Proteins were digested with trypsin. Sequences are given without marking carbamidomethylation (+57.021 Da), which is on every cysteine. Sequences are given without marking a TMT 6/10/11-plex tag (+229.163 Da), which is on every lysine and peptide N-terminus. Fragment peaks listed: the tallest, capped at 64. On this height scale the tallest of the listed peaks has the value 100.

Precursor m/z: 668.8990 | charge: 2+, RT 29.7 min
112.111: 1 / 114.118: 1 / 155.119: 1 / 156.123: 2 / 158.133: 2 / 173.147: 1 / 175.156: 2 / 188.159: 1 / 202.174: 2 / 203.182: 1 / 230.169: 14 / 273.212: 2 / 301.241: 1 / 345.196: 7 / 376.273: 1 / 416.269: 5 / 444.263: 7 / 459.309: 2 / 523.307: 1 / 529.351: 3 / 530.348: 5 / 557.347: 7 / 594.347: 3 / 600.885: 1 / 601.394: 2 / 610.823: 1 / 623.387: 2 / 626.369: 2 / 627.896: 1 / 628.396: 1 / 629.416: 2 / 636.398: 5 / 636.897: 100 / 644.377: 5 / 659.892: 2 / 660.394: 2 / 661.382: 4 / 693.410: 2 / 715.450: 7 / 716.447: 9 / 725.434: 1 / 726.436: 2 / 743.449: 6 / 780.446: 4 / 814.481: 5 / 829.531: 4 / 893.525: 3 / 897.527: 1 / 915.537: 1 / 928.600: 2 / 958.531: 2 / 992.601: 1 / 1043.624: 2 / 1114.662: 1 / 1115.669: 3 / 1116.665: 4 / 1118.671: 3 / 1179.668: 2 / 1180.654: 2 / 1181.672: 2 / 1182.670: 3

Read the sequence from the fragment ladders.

The precursor has m/z 668.8990 and charge 2+, which gives a neutral mass of 1335.783 Da.

y ions in order from the C-terminus, measured from water plus a proton (19.018):
y1 376.273: +357.255 = K(+229.16)
y2 523.307: +147.034 = M(+15.99)
y3 594.347: +71.040 = A
y4 693.410: +99.063 = V
y5 780.446: +87.036 = S
y6 893.525: +113.079 = L/I
y7 992.601: +99.076 = V
From the last y ion up to MH+: 344.19 = D with the terminal +229.16

b series, read from the N-terminus, beginning at a proton (1.007):
b1 345.196: +344.189 = D with the terminal +229.16
b2 444.263: +99.067 = V
b3 557.347: +113.084 = L/I
b4 644.377: +87.030 = S
b5 743.449: +99.072 = V
b6 814.481: +71.032 = A
Going from the last b ion to the whole peptide (MH+ minus water): 504.30 = possibly K(+229.16) + M(+15.99)

Matched to DVISVAM(+15.99)K, 1335.784 Da calc. The masses do not tell L from I, so that choice is not read from the ladders.

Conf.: confident
Identified fragments: parent-CH4SO 2+ 636.897, tag ion 230.169, y5-CH4SO 716.447, a5 715.450, b2 444.263, b3 557.347, b1 345.196, b5 743.449, b4 644.377, b6 814.481, y3-CH4SO 530.348, a2 416.269, y6-CH4SO 829.531, y5 780.446, y3 594.347, y6 893.525, a3 529.351, b4-H2O 626.369, y2-CH4SO 459.309, y7-CH4SO 928.600, parent-H2O 2+ M+1 660.394, y4-CH4SO 629.416, parent-H2O 2+ 659.892, y4 693.410, y1 376.273, b5-H2O 725.434, y7 992.601, y2 523.307